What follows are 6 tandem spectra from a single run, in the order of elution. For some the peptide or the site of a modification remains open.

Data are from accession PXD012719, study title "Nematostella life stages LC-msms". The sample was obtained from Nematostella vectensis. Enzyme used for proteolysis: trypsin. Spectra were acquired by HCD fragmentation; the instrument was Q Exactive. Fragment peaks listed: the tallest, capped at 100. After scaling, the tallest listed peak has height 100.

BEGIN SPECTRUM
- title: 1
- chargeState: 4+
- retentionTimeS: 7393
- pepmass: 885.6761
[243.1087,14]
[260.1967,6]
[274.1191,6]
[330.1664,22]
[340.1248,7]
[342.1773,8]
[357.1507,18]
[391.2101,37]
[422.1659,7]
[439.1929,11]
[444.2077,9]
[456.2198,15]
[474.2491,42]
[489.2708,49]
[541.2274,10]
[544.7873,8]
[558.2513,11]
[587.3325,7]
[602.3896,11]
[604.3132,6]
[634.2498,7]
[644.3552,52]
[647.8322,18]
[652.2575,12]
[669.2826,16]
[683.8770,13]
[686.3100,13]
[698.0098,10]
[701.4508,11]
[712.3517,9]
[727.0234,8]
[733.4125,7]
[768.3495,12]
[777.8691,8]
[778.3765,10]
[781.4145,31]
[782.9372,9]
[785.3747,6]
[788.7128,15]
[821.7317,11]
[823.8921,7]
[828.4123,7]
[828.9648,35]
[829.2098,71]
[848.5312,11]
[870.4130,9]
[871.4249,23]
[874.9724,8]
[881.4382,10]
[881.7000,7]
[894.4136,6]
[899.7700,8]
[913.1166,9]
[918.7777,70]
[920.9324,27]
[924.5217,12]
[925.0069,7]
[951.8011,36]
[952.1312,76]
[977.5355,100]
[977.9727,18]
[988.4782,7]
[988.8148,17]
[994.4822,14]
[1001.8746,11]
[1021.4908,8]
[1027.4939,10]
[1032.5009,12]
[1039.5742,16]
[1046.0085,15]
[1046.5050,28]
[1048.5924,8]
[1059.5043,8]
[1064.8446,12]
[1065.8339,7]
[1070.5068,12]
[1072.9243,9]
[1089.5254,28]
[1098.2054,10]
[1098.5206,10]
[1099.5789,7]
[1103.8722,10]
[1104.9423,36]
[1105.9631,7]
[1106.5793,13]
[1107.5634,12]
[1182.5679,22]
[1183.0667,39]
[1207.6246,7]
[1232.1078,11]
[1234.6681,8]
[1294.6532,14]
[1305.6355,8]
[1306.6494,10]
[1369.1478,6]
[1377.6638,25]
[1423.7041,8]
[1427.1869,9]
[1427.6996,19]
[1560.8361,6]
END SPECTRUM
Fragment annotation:
m/z 474.2491: y4
m/z 587.3325: y5
m/z 644.3552: y6
m/z 781.4145: y7
m/z 391.2101: y7(2+)
m/z 977.5355: y9
m/z 489.2708: y9(2+)
m/z 1106.5793: y10
m/z 1207.6246: y11
m/z 604.3132: y11(2+)
m/z 1294.6532: y12
m/z 647.8322: y12(2+)
m/z 1423.7041: y13
m/z 712.3517: y13(2+)
m/z 777.8691: y14(2+)
m/z 870.4130: y16(2+)
m/z 920.9324: y17(2+)
m/z 1046.0085: y19(2+)
m/z 1089.5254: y20(2+)
m/z 1182.5679: y21(2+)
m/z 788.7128: y21(3+)
m/z 1232.1078: y22(2+)
m/z 821.7317: y22(3+)
m/z 1305.6355: y23(2+)
m/z 899.7700: y24(3+)
m/z 1377.6638: y25(2+)
m/z 918.7777: y25(3+)
m/z 1427.1869: y26(2+)
m/z 951.8011: y26(3+)
m/z 994.4822: y27(3+)
m/z 1032.5009: y28(3+)
m/z 1070.5068: y29(3+)
m/z 330.1664: b3
m/z 444.2077: b4
m/z 558.2513: b5
m/z 686.3100: b6
m/z 785.3747: b7
m/z 1098.5206: b30(3+)
m/z 544.7873: y10-18(2+)
m/z 1369.1478: y25-17(2+)
m/z 541.2274: b5-17
m/z 669.2826: b6-17
m/z 768.3495: b7-17
m/z 243.1087: int(NQ)
m/z 274.1191: int(WS)
m/z 342.1773: int(NQV)
m/z 357.1507: int(NNQ)
m/z 456.2198: int(VNNQ)
m/z 778.3765: y14(2+)+i
m/z 952.1312: y26(3+)+i
m/z 1046.5050: y19(2+)+i
m/z 1183.0667: y21(2+)+i
m/z 1427.6996: y26(2+)+i
Assignment: TEVNNQVGSFVWSHLTNAMESTEPVHGLPMAR with an M+1 precursor
Conf.: firm, 99%

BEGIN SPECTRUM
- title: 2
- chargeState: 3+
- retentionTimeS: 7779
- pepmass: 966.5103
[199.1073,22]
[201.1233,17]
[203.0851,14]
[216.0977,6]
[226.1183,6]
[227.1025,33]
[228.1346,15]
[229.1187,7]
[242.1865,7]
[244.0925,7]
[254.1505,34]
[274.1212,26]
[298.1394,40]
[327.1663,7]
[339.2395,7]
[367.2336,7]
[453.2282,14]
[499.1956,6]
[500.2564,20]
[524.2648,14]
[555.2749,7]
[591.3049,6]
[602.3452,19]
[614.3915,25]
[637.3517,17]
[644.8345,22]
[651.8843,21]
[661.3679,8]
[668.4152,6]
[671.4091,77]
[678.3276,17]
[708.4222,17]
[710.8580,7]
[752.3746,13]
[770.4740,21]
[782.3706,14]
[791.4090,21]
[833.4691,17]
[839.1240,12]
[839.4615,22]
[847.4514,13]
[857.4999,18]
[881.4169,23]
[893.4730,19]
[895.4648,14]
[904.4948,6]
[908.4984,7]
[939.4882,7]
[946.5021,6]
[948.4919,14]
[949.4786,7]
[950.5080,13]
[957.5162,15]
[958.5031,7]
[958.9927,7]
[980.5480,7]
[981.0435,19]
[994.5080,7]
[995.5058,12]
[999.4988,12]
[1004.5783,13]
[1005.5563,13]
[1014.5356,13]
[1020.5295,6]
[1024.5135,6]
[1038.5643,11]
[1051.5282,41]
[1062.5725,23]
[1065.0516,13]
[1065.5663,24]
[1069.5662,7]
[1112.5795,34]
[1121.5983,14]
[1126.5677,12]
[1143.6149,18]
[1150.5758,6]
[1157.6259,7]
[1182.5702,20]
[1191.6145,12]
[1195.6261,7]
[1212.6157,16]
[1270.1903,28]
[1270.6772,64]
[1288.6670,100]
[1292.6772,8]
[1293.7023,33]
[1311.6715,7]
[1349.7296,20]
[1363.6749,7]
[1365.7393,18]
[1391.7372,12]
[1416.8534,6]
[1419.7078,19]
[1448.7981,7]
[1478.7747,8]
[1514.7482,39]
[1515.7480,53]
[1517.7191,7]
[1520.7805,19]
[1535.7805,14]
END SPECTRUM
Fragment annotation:
m/z 591.3049: y5
m/z 678.3276: y6
m/z 791.4090: y7
m/z 904.4948: y8
m/z 1005.5563: y9
m/z 1062.5725: y10
m/z 1191.6145: y11
m/z 1288.6670: y12
m/z 644.8345: y12(2+)
m/z 1419.7078: y13
m/z 893.4730: y17(2+)
m/z 1292.6772: y24(2+)
m/z 668.4152: b6
m/z 839.4615: b8
m/z 999.4988: b9
m/z 500.2564: b9(2+)
m/z 1112.5795: b10
m/z 1365.7393: b13
m/z 1311.6715: b25(2+)
m/z 1270.6772: y12-18
m/z 1514.7482: y14-18
m/z 1515.7480: y14-17
m/z 226.1183: b2-17
m/z 254.1505: int(PVG)
m/z 367.2336: int(LPVG)
Assignment: [+43.0058]-KAALQIGNC[+57.0215]LPVGIMPEGTIISSVEEK
Conf.: fair, 65%
Other possibilities: K[+43.0058]AALQIGNC[+57.0215]LPVGIMPEGTIISSVEEK (speculative, 5%)
Positional isomers that this scan does not fully resolve.

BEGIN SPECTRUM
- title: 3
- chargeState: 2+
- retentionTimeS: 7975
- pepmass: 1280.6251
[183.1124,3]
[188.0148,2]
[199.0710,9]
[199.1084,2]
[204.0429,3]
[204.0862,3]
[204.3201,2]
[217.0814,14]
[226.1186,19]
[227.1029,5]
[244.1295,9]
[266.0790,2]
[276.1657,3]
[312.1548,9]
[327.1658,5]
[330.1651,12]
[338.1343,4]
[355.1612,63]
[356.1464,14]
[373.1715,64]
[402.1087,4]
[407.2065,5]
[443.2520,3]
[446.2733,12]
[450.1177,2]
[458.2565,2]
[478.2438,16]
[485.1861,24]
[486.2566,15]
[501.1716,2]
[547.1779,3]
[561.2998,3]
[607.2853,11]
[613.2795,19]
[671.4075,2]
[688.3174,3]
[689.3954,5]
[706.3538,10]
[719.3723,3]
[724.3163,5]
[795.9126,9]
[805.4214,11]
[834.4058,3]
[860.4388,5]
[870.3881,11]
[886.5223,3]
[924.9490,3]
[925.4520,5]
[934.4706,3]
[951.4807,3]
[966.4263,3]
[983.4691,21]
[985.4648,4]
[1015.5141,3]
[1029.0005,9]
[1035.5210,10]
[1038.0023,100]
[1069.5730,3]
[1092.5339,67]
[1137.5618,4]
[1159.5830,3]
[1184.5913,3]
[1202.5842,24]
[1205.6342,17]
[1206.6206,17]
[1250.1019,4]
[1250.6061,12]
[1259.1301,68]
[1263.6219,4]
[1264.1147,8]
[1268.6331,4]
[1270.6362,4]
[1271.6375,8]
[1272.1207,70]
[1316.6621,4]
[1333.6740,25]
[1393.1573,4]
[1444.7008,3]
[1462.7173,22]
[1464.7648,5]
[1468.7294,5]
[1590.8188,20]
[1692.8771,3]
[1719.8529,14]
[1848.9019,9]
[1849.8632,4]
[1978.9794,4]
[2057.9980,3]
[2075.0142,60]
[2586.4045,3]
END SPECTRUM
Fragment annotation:
m/z 276.1657: y2
m/z 407.2065: y3
m/z 478.2438: y4
m/z 607.2853: y5
m/z 706.3538: y6
m/z 805.4214: y7
m/z 934.4706: y8
m/z 1035.5210: y9
m/z 1092.5339: y10
m/z 1205.6342: y11
m/z 1333.6740: y12
m/z 1462.7173: y13
m/z 1590.8188: y14
m/z 795.9126: y14(2+)
m/z 1719.8529: y15
m/z 860.4388: y15(2+)
m/z 1848.9019: y16
m/z 924.9490: y16(2+)
m/z 2075.0142: y18
m/z 1038.0023: y18(2+)
m/z 1202.5842: y21(2+)
m/z 244.1295: b2
m/z 373.1715: b3
m/z 486.2566: b4
m/z 1468.7294: b12
m/z 1316.6621: y12-17
m/z 1444.7008: y13-18
m/z 2057.9980: y18-17
m/z 1029.0005: y18-18(2+)
m/z 226.1186: b2-18
m/z 355.1612: b3-18
m/z 1271.6375: prec-18(2+)
m/z 1272.1207: prec-17(2+)
m/z 199.0710: int(SE-18)
m/z 199.1084: int(PE-28)
m/z 217.0814: int(SE)
m/z 227.1029: int(PE)
m/z 312.1548: int(SEI-18)
m/z 330.1651: int(SEI)
m/z 338.1343: int(PEE-18)
m/z 356.1464: int(PEE)
m/z 485.1861: int(PEEE)
m/z 613.2795: int(PEEEK)
m/z 925.4520: y16(2+)+i
Assignment: [+43.0058]-ISEIPEEEKEQIGTEVVEAMTR
Conf.: good, 90%

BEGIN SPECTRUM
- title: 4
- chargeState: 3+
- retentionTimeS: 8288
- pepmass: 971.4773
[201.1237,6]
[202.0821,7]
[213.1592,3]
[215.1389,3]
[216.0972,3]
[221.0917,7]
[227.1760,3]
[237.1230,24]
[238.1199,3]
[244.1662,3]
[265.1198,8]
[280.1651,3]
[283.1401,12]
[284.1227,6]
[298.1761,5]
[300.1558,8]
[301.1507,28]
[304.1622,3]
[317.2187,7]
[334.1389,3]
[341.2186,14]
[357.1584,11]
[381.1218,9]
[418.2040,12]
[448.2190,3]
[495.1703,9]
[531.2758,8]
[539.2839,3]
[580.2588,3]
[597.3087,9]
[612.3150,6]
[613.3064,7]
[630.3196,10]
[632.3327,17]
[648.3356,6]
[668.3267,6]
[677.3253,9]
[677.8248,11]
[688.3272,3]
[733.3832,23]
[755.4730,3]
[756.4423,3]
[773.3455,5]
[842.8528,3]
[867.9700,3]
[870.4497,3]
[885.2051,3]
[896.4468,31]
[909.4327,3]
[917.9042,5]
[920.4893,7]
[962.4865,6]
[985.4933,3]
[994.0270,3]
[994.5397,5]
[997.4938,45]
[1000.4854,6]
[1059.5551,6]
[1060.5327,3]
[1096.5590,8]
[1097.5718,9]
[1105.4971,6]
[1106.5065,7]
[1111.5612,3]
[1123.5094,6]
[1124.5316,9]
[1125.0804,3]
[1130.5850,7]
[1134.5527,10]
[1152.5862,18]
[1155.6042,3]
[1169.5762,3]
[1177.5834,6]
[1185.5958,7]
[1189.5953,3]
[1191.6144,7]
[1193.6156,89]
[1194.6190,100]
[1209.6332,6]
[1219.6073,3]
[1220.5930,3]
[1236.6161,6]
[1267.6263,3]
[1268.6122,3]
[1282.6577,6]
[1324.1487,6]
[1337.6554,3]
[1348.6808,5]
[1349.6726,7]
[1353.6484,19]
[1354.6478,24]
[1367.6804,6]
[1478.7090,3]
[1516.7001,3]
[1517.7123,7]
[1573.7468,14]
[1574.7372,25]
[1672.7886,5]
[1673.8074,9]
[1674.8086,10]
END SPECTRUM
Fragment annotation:
m/z 317.2187: y3
m/z 755.4730: y7
m/z 756.4423: y13(2+)
m/z 920.4893: y16(2+)
m/z 994.0270: y17(2+)
m/z 1059.5551: y18(2+)
m/z 1152.5862: y20(2+)
m/z 1324.1487: y23(2+)
m/z 265.1198: b2
m/z 495.1703: b4
m/z 237.1230: a2
Assignment: TYDDIGEMFAEQPRQDFLPLIDGLK with an M+1 precursor
Conf.: fair, 80%

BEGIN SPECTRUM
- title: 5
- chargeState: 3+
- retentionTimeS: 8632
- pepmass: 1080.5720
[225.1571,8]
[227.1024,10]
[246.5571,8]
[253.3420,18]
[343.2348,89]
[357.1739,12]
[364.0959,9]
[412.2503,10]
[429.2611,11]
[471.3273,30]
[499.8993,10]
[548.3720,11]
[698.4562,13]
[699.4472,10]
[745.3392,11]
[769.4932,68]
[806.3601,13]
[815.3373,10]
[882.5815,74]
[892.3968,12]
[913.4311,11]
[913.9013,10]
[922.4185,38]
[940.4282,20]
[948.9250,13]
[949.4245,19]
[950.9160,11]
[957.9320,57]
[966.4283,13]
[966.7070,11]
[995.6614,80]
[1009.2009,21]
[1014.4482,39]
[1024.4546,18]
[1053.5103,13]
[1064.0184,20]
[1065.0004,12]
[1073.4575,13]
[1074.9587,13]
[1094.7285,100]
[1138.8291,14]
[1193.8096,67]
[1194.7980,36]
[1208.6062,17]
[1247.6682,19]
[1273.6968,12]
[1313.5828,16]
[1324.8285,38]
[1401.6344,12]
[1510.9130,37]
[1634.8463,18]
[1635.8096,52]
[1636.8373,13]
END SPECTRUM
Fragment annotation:
m/z 343.2348: y3
m/z 471.3273: y4
m/z 698.4562: y6
m/z 769.4932: y7
m/z 882.5815: y8
m/z 995.6614: y9
m/z 1094.7285: y10
m/z 1193.8096: y11
m/z 1324.8285: y12
m/z 1510.9130: y14
m/z 940.4282: b9
m/z 1053.5103: b10
m/z 1313.5828: b12
m/z 922.4185: b17(2+)
m/z 957.9320: b18(2+)
m/z 913.4311: b17-18(2+)
m/z 913.9013: b17-17(2+)
m/z 948.9250: b18-18(2+)
m/z 949.4245: b18-17(2+)
m/z 1014.4482: b19-18(2+)
m/z 357.1739: int(LQD)
Assignment: TIC[+57.0215]SGLNGHIEMSSLQDAMVVILANLKPVK with an M+1 precursor
Conf.: good, 90%

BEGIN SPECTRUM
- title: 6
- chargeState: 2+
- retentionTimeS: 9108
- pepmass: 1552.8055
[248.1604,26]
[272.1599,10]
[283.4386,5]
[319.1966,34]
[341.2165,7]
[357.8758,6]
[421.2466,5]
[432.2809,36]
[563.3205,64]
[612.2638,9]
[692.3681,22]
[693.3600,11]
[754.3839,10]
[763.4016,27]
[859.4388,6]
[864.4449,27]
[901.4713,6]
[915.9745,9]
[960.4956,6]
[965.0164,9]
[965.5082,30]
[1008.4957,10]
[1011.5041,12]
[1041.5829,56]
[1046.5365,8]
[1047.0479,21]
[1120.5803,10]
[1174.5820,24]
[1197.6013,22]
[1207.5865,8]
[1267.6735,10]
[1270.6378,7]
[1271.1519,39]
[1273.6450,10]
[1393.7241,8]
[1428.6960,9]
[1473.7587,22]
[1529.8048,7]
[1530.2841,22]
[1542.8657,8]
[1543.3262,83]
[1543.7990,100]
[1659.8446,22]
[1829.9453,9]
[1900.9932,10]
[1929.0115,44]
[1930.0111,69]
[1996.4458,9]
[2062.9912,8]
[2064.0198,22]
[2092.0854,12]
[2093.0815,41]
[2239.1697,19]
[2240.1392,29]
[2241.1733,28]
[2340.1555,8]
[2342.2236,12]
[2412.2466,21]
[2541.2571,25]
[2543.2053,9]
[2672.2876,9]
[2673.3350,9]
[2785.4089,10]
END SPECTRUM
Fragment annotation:
m/z 248.1604: y2
m/z 319.1966: y3
m/z 432.2809: y4
m/z 563.3205: y5
m/z 692.3681: y6
m/z 763.4016: y7
m/z 864.4449: y8
m/z 1011.5041: y9
m/z 1174.5820: y10
m/z 1273.6450: y11
m/z 272.1599: b3
m/z 1041.5829: b10
m/z 1267.6735: b12
m/z 1659.8446: b16
m/z 1829.9453: b18
m/z 1929.0115: b19
m/z 965.0164: b19(2+)
m/z 2092.0854: b20
m/z 1046.5365: b20(2+)
m/z 2239.1697: b21
m/z 1270.6378: b24(2+)
m/z 754.3839: b8-18
m/z 1197.6013: b23-17(2+)
m/z 1930.0111: b19+i
m/z 2093.0815: b20+i
Assignment: SALWGGSLLRPEATGYGLVYFTAEMLATK with an M+2 precursor
Conf.: firm, 99%